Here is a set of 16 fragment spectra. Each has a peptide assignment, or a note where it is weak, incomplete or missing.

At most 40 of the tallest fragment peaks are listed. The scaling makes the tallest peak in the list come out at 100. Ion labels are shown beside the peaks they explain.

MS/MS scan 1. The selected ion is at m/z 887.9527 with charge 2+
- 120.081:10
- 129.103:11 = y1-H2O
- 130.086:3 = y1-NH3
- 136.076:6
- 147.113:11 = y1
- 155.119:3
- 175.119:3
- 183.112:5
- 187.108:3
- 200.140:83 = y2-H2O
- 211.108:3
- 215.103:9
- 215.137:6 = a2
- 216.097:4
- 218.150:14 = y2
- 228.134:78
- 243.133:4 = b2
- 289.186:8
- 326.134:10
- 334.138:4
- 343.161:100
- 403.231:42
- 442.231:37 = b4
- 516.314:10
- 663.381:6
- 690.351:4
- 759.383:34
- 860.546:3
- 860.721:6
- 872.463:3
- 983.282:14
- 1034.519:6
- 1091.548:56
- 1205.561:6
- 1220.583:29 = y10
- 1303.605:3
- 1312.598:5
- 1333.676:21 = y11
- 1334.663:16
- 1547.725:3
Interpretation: ELAQLNIM(+15.99)EELQEAK 40%

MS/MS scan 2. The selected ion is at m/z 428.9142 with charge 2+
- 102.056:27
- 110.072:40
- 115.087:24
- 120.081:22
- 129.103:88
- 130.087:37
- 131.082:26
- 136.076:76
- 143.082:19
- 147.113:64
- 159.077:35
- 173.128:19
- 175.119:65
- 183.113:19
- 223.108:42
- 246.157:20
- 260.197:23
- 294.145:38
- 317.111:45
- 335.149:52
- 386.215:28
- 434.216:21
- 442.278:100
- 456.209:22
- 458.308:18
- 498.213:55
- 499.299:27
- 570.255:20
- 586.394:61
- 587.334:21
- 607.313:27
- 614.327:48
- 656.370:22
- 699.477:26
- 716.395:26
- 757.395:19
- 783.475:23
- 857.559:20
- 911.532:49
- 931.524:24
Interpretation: no peptide assigned

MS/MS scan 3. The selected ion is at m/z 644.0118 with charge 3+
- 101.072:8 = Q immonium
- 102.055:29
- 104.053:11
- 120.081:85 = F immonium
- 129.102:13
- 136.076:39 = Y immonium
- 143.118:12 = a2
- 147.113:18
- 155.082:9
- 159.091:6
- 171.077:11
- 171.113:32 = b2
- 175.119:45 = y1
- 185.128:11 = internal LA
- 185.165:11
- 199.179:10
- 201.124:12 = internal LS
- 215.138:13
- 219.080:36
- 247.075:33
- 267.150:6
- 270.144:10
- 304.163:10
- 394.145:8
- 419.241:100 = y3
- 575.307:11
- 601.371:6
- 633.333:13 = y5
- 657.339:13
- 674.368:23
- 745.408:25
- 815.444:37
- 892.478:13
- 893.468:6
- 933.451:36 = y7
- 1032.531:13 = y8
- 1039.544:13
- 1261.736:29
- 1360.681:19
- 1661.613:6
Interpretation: IGLSSLAQQVYHVDPFR 90%
Cleavages seen: 6 of 16
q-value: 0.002

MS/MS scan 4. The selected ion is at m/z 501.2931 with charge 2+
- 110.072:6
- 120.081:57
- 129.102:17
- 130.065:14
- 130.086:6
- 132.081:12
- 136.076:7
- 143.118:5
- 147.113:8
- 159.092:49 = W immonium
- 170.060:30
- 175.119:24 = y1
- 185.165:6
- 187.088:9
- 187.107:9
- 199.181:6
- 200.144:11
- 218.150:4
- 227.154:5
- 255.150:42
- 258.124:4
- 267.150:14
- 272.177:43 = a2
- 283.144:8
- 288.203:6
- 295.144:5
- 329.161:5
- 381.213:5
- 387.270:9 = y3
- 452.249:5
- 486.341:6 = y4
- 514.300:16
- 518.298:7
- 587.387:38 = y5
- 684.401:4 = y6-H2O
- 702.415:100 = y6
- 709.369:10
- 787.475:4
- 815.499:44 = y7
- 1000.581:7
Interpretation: WLDTVLVR 99%
Cleavages seen: 6 of 7
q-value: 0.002

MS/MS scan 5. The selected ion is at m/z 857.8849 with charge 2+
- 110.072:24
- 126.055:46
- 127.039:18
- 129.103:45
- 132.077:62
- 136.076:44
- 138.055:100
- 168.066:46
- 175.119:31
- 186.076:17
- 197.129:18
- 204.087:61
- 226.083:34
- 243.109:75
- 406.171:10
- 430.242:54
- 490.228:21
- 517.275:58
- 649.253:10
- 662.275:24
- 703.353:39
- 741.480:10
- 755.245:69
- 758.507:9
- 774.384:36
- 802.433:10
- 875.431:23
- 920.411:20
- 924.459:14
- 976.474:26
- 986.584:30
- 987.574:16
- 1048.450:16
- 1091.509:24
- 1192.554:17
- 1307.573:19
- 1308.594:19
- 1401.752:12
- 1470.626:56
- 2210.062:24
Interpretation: none found

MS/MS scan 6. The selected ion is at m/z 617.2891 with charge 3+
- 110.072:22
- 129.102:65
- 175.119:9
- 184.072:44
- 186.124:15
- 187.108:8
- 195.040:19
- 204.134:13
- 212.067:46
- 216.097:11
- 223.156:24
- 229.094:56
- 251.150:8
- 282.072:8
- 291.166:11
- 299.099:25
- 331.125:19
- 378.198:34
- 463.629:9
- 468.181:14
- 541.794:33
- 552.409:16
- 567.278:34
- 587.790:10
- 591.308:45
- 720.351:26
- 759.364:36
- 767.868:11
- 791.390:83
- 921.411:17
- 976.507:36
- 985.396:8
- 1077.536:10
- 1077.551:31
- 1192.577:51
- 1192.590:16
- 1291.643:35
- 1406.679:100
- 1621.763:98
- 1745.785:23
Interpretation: unidentified

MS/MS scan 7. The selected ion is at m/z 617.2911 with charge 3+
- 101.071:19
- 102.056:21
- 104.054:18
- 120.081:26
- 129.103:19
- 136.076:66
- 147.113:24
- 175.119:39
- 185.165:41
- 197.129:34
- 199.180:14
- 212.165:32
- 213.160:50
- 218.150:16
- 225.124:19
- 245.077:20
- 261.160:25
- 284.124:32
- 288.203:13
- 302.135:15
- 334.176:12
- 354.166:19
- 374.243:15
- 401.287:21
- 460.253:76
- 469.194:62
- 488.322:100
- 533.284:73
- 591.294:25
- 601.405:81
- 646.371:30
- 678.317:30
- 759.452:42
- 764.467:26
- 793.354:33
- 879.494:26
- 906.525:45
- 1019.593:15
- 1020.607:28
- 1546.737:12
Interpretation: unidentified

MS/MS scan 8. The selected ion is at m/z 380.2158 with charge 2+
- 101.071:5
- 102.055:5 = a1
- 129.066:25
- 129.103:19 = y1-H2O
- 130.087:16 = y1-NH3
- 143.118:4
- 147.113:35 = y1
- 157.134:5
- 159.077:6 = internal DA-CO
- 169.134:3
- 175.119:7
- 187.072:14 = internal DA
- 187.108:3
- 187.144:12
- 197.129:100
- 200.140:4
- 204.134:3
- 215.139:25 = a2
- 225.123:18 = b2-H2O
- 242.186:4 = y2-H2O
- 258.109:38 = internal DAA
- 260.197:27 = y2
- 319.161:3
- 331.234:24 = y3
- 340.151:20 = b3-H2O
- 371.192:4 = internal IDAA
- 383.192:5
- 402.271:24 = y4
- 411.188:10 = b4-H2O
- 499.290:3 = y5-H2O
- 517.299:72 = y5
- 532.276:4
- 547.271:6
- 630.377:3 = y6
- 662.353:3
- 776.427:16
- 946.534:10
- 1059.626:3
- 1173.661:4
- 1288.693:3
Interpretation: EIDAALK 95%
Cleavages seen: 6 of 6
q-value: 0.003

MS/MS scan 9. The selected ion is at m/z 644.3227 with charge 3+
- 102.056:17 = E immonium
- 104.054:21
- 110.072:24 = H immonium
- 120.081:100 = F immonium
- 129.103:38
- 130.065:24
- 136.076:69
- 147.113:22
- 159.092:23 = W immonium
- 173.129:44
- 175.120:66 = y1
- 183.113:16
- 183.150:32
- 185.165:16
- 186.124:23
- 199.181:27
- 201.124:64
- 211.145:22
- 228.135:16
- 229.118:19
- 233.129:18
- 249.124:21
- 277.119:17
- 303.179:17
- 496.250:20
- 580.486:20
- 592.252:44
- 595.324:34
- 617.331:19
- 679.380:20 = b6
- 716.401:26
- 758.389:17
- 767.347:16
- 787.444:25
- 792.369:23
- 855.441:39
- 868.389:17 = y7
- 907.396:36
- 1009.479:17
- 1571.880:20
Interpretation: VHVTELPWTC(+57.02)SVEAFR 40% / LDDADKNAVTTAVEEALR 25%
The evidence is split between these peptides.

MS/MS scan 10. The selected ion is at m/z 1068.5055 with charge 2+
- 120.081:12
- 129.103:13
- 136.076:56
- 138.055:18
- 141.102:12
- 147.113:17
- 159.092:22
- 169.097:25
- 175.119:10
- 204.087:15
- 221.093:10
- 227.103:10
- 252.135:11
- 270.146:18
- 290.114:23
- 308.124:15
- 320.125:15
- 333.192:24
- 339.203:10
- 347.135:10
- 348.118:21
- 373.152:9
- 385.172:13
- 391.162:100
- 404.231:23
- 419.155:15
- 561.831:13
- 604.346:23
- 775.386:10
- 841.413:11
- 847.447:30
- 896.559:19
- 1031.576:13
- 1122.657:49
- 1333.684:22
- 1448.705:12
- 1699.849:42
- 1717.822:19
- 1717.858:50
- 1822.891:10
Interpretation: no reliable match

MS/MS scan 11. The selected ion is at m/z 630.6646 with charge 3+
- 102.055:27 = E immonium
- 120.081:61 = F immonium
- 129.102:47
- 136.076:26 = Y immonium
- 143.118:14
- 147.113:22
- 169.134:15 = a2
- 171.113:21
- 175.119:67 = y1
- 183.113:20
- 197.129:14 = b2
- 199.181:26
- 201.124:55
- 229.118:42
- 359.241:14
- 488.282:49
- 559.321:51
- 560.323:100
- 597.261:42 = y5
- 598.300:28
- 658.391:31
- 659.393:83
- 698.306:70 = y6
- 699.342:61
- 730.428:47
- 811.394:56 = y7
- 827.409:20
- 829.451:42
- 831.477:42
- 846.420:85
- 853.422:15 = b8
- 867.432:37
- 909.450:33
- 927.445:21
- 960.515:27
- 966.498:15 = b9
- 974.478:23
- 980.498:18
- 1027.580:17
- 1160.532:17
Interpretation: VPFVGHSELLLTGSYDR 90%
Cleavages seen: 7 of 16
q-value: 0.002

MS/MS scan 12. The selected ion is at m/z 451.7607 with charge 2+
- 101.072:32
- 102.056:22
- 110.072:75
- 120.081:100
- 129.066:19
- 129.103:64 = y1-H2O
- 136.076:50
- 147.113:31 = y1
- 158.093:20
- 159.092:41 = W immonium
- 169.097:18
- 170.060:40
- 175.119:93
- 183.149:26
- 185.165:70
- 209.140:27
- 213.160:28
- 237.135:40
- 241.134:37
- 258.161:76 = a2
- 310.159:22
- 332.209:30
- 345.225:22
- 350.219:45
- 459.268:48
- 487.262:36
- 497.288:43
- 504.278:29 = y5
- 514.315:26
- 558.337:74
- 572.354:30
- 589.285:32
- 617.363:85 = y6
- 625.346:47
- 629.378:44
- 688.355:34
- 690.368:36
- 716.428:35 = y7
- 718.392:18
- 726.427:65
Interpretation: WVLGSNVK 80%

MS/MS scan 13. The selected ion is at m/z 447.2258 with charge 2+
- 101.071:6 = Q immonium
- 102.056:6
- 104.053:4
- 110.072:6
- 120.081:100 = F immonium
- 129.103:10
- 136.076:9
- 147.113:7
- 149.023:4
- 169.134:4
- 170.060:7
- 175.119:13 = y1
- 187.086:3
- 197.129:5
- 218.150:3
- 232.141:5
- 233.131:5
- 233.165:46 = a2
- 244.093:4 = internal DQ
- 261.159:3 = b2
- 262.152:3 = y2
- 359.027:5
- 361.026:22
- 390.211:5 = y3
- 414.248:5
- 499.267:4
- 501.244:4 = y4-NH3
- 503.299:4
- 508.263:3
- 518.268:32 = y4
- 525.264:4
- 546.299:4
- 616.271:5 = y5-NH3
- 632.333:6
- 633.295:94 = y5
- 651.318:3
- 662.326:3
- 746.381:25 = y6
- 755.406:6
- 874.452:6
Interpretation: FLDQQSR 95%
Cleavages seen: 6 of 6
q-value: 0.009

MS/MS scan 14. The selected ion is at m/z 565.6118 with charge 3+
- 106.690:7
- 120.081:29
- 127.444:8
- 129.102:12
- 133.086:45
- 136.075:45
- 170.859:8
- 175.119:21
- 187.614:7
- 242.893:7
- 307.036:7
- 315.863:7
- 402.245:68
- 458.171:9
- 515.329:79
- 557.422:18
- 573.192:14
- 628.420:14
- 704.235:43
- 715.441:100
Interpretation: no confident match

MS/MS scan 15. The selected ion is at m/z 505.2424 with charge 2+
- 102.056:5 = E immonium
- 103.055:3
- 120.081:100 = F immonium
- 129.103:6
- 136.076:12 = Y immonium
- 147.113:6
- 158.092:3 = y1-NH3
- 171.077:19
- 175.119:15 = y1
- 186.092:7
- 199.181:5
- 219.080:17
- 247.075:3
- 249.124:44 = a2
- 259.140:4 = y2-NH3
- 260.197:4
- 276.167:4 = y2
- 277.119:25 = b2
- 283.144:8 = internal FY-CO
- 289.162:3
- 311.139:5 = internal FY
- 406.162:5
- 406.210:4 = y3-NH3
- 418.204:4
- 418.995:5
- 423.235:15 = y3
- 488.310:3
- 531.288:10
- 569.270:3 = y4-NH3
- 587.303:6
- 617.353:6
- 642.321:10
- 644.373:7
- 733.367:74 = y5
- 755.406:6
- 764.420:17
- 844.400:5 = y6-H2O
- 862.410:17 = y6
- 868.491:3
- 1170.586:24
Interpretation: FEFYFTR 90%
Cleavages seen: 5 of 6
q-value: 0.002

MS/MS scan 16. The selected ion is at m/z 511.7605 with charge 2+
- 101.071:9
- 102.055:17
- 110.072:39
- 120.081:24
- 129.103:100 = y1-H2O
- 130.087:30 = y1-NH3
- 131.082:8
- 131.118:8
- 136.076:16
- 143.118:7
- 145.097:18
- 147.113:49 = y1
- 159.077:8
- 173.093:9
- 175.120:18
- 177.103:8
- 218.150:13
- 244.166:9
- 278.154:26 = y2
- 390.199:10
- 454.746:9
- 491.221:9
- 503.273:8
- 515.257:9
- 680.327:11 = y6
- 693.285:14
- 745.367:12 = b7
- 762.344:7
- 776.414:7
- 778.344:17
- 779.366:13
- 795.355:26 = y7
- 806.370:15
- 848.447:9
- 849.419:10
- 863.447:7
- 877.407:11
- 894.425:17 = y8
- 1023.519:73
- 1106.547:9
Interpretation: KVDVSTDMK 85%
Cleavages seen: 5 of 8
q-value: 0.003

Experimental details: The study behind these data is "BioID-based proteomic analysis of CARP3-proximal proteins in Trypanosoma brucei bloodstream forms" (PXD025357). Species of origin: Trypanosoma brucei. The study asks which proteins lie close to the flagellar tip protein CARP3, which is needed for social motility and tsetse fly salivary gland colonization in Trypanosoma brucei. Enzyme used for proteolysis: trypsin. Run on Q Exactive. These are deconvoluted peaks, so an ion of higher charge, the precursor included, can appear at its 1+ m/z.